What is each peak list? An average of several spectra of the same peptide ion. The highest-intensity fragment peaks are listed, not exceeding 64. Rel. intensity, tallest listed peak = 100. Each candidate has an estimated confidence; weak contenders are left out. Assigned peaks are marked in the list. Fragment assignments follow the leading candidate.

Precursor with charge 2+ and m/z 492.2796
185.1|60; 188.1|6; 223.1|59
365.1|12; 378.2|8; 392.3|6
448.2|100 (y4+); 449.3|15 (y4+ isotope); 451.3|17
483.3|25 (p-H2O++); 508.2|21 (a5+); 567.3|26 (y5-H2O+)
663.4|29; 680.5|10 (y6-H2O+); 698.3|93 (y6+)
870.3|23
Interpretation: ADVLHLSTK (fairly confident, 90%)
Mods: none
Monoisotopic mass: 982.5447 Da
Share of listed intensity explained: 57%
Bond coverage: 2 of 8
Protein's organism: Zea mays
Order taken from the database: A1-V3, L4-H5, L6-K9

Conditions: Species: Zea mays. The fragmentation method was HCD. Fragment m/z values are accurate only to about 0.5.